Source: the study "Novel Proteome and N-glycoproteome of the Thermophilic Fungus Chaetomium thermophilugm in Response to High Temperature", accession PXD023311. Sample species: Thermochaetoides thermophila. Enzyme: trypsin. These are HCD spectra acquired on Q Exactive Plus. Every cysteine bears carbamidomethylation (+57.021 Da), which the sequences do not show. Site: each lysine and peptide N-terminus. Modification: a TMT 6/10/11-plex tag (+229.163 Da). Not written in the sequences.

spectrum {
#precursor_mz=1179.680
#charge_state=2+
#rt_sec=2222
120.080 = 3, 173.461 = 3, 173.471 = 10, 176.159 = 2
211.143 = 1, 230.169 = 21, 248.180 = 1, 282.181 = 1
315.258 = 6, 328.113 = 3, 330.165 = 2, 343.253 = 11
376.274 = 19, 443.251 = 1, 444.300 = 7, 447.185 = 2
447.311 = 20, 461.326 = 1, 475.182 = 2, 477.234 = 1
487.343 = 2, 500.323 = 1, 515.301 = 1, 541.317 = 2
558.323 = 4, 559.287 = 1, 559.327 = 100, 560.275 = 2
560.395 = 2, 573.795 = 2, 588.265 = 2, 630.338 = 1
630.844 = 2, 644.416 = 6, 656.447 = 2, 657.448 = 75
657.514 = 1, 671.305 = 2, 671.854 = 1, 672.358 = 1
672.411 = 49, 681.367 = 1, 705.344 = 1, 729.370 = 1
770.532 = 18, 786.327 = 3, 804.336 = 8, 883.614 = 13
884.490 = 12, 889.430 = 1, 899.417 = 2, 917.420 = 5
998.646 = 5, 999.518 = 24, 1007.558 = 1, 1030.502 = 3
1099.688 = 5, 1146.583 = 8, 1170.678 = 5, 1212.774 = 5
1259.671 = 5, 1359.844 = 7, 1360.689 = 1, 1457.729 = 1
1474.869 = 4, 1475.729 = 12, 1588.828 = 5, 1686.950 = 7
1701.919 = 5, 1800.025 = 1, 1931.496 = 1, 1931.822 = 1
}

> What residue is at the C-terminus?
Lysine (K).

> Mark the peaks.
immonium F 120.080, internal-IP 211.143, intact tag 230.169, internal-PIA 282.181, a1 315.258, internal-PDD 328.113, internal-TDI 330.165, b1 343.253, y1 376.274, internal-LTDI 443.251, b2 444.300, y2 447.311, internal-PDDF 475.182, internal-DFLT 477.234, b3-H2O 541.317, b3 559.327, y3 560.395, internal-PDDFL 588.265, a4 644.416, y4 657.448, b4 672.411, y5 770.532, y6 883.614, b6 884.490, y7 998.646, b7 999.518, y8 1099.688, b8 1146.583, p-H2O 2+ 1170.678, y9 1212.774, b9 1259.671, y10 1359.844, b11-H2O 1457.729, y11 1474.869, b12 1588.828, y13 1686.950, b13 1701.919, y14 1800.025

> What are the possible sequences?
1. LTDIPDDFLTDILPIAK [secure]

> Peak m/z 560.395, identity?
m/z 560.395 = y3; the last 3 residues (IAK), charge 1+.

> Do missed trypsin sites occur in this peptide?
None present.

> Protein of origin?
Adenosine 5'-monophosphoramidase HNT1 (CTHT_0017560, G0S2K6, Chaetomium thermophilum), residues 53 to 69.

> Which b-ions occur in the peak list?
b1, b2, b3, b4, b6, b7, b8, b9, b12 and b13.